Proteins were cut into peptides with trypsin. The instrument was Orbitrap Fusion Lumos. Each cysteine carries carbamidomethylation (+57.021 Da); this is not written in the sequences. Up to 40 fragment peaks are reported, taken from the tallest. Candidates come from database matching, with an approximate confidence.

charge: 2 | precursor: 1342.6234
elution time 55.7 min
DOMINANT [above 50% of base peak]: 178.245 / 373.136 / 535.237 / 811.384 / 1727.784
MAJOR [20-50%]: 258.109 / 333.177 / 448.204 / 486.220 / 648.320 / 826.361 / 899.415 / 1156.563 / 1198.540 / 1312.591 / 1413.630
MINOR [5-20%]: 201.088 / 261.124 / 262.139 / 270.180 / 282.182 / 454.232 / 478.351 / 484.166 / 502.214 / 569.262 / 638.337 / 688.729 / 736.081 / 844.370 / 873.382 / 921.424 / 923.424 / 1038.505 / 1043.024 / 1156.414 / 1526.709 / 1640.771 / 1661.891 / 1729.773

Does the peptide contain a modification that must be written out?
No, none.

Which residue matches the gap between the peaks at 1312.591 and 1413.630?
The gap equals 101.039 and corresponds to threonine (T), which has a residue mass of 101.048.

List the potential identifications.
1) DGEALEQTISNLTNCNIYLSDADK - 0.99

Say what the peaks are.
201.088 internal EA, 258.109 internal EQ, 262.139 y2, 333.177 y3, 373.136 b4, 448.204 y4, 486.220 b5, 535.237 y5, 648.320 y6, 811.384 y7, 826.361 b8-18, 844.370 b8, 1038.505 y9, 1156.563 y20^2, 1198.540 y10, 1312.591 y11, 1413.630 y12, 1526.709 y13, 1640.771 y14, 1727.784 y15

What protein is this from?
Lipocalin-like domain-containing protein (CTM53_04585, A0AAJ3VE83), residues 82 to 105; number of other genes with the same peptide: 3.

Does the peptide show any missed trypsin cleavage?
None were missed.

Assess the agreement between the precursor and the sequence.
Computed m/z 1342.6214, giving +1.5 ppm error.